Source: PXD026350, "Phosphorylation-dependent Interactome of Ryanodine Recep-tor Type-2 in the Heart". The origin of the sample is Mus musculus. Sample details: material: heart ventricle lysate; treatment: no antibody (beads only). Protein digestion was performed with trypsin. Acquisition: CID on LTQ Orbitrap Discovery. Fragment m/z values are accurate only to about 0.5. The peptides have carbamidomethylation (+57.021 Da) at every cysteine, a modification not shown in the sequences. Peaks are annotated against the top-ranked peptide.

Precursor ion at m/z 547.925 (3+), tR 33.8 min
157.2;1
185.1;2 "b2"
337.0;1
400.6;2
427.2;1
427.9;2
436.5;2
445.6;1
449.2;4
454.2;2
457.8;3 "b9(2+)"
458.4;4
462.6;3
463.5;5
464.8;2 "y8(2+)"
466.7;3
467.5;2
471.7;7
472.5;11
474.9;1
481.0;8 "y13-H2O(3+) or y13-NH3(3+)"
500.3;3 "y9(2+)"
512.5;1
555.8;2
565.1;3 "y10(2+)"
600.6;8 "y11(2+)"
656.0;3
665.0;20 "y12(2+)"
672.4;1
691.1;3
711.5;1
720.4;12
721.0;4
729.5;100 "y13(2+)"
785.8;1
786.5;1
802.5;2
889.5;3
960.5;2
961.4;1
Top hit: ALEEAEASLEHEEGK
Confidence: 99%
PTMs: none | Share of listed intensity explained: 62% | Bond coverage: 7 of 14 | Neutral mass: 1640.753 Da